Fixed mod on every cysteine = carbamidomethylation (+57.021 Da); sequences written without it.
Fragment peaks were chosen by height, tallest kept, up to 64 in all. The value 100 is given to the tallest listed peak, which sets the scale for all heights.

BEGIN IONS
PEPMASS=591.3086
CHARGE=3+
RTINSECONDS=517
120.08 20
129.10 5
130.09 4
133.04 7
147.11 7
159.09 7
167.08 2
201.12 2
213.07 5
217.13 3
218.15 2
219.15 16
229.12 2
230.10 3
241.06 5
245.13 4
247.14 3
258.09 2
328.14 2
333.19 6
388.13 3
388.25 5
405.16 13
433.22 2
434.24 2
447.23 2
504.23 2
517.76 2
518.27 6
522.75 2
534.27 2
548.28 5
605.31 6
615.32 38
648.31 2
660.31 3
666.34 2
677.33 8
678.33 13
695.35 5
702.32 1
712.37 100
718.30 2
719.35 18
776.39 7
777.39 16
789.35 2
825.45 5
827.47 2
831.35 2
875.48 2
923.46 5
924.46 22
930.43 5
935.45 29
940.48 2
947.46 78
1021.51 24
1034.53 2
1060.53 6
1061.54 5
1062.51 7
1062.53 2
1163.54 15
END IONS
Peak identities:
333.19: y3
447.23: y4
518.27: y5
615.32: y6
712.37: y7
825.45: y8
940.48: y9
433.22: b3
534.27: b4
605.31: b5
719.35: b6
947.46: b8
695.35: y7-17
923.46: y9-17
702.32: b6-17
930.43: b8-17
201.12: int(LD-28)
229.12: int(LD)
120.08: F immonium
Hits:
#1 RFETANLDIPPANASR [99%]
Modifications: none; Precursor mass error: +1.5 ppm; Share of listed intensity explained: 52%; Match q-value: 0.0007; Order not shown by the fragments: R1-E3, A14-R16

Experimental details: The enzyme used for digestion was trypsin. Analysis was carried out on Orbitrap Fusion Lumos.